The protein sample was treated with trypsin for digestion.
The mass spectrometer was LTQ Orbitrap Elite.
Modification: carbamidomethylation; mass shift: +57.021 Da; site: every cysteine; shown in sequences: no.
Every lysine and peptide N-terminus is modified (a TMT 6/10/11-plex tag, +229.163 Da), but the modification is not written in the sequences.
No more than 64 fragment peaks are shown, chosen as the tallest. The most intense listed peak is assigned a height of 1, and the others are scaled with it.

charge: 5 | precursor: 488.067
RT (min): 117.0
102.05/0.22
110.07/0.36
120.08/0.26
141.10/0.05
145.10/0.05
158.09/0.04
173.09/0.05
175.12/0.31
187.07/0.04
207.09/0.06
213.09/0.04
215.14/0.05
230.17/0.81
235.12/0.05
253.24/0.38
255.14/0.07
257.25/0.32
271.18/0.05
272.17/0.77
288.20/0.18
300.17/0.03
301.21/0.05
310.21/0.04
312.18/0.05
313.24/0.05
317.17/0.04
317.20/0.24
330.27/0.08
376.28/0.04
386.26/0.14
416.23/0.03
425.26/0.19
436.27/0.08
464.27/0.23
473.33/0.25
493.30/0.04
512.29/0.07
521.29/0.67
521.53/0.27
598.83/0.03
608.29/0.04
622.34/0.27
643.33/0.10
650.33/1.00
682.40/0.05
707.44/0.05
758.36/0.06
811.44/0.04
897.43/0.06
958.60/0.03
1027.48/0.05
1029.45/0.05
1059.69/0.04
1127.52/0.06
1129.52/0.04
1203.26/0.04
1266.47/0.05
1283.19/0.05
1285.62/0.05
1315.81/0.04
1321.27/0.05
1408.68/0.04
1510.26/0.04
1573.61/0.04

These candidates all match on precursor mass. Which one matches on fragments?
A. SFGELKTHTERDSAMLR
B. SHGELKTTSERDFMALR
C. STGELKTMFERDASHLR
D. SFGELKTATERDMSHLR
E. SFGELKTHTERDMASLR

The answer is SFGELKTATERDMSHLR, option D. Looking at matched b and y ions, we get 7 for A, 3 for B, 5 for C, 11 for D and 7 for E.

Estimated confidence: 0.99
Ions assigned: y1 at 175.12, y2 at 288.20, y3 at 425.26, y4 at 512.29, y5 at 643.33, y6 at 758.36, y10(2+) at 608.29, b1 at 317.20, b2 at 464.27, b3 at 521.29, b4 at 650.33, y1-NH3 at 158.09, y2-NH3 at 271.18, y7-NH3 at 897.43, y9-NH3 at 1127.52, a2 at 436.27, a3 at 493.30, a4 at 622.34, int(TA-CO) at 145.10, int(TA) at 173.09, int(GE) at 187.07, E immonium at 102.05, H immonium at 110.07, F immonium at 120.08, cleaved tag at 230.17